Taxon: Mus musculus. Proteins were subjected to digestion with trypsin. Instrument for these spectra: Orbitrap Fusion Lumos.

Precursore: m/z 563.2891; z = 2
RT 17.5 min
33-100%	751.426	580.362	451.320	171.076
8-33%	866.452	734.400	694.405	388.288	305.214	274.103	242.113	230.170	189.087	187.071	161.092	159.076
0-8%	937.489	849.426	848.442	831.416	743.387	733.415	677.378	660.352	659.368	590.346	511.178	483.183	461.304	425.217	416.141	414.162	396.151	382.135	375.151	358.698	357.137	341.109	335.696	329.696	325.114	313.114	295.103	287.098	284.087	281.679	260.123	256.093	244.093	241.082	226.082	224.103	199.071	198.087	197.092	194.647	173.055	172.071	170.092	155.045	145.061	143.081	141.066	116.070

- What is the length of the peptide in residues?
  Residues: 8.

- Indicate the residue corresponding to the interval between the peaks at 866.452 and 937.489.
  Difference 71.037, in line with alanine (A) (residue mass 71.037).

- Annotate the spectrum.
  451.320 (y(1)), 580.362 (y(2)), 694.405 (y(3)), 751.426 (y(4)), 866.452 (y(5)), 937.489 (y(6)), 189.087 (b(2)), 260.123 (b(3)), 375.151 (b(4)), 677.378 (y(3)-NH3), 733.415 (y(4)-H2O), 734.400 (y(4)-NH3), 848.442 (y(5)-H2O), 849.426 (y(5)-NH3), 425.217 (y(5)-NH3^2), 171.076 (b(2)-H2O), 242.113 (b(3)-H2O), 357.137 (b(4)-H2O), 414.162 (b(5)-H2O), 161.092 (a(2)), 141.066 (internal SA-H2O), 145.061 (internal DG-CO), 159.076 (internal SA), 172.071 (internal GN), 173.055 (internal DG), 187.071 (internal AD), 226.082 (internal NE-H2O), 244.093 (internal NE), 256.093 (internal SAD-H2O), 274.103 (internal SAD), 287.098 (internal DGN), 416.141 (internal DGNE), 305.214 (tag ion)

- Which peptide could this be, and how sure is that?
  * TSADGNEK(+304.21) [99%]